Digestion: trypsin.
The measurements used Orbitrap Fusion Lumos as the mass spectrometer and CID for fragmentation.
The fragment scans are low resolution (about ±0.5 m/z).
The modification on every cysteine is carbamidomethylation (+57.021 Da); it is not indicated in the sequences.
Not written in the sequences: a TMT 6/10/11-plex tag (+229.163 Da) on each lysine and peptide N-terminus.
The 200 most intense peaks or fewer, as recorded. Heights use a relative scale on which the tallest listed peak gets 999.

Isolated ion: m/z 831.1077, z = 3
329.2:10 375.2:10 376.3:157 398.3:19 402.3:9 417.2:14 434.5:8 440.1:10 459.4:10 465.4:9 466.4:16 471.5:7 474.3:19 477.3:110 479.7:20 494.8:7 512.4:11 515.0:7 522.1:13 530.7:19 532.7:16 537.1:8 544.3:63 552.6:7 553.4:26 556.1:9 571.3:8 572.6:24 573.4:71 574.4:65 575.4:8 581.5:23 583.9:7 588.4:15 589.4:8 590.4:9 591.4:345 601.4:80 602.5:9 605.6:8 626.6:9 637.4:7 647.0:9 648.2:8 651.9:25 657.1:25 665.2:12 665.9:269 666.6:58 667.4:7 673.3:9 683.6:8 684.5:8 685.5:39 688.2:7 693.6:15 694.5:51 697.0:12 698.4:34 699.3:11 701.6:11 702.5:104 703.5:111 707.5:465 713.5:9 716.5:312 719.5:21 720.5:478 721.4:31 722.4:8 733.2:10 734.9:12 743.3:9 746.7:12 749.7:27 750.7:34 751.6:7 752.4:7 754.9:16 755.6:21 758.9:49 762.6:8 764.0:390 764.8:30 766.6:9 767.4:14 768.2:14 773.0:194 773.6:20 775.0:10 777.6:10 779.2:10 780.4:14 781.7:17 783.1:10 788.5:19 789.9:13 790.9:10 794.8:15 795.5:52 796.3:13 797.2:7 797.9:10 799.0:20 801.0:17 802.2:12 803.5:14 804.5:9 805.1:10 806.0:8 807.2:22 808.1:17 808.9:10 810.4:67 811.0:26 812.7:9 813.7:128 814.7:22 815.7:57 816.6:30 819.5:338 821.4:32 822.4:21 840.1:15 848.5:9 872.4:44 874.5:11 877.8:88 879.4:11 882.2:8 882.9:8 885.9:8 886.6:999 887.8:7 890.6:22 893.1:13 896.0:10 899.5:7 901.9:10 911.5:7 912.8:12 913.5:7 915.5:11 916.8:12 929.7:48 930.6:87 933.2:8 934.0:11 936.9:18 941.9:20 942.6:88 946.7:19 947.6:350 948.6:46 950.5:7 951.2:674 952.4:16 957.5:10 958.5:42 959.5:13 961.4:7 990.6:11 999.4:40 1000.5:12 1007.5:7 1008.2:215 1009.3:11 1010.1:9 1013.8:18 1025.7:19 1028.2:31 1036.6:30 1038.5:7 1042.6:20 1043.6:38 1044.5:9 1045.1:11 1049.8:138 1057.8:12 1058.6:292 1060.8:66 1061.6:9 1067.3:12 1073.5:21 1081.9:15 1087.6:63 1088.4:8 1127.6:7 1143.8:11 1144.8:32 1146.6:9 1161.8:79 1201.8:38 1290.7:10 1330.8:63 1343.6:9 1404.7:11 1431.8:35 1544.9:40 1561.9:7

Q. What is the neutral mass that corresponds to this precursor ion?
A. Result 2490.301 Da; calc: (m/z − 1.00728) × 3.

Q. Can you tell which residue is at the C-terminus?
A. Residue: lysine (K).

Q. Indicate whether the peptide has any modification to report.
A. Modifications to report: none.

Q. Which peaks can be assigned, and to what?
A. 376.3 = y1 +K, 477.3 = y2 +T, 591.4 = y3 +N, 720.5 = y4 +E, 947.6 = y6 +NL, 1060.8 = y7 +L, 1161.8 = y8 +T, 581.5 = y8^2, 553.4 = b3 +VHS, 795.5 = b5 +IE, 958.5 = b6 +Y, 1087.6 = b7 +E, 544.3 = b7^2, 1201.8 = b8 +N, 601.4 = b8^2, 1330.8 = b9 +E, 665.9 = b9^2, 1431.8 = b10 +T, 716.5 = b10^2, 1544.9 = b11 +L, 773.0 = b11^2, 886.6 = b13^2 +NL, 951.2 = b14^2 +E, 1008.2 = b15^2 +N, 1058.6 = b16^2 +T, 573.4 = y3-H2O, 702.5 = y4-H2O, 1042.6 = y7-H2O, 707.5 = b10-H2O^2, 764.0 = b11-H2O^2, 877.8 = b13-H2O^2, 1049.8 = b16-H2O^2, 930.6 = y6-NH3 or a6, 721.4 = y4 isotope, 796.3 = b5 isotope, 948.6 = y6 isotope, 959.5 = b6 isotope, 1061.6 = y7 isotope, 1088.4 = b7 isotope

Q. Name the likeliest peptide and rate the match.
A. VHSIEYENETLNLENTK (99%)

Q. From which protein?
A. Protein BCAP (ODF2L, Q9ULJ1), residues 334 to 350.

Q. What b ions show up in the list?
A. b3, b5, b6, b7, b8, b9, b10, b11, b13, b14, b15 and b16.

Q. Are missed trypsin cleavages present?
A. It has none.

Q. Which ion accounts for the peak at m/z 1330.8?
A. Assignment for m/z 1330.8: b9, i.e. the first 9 residues (VHSIEYENE), charge 1+.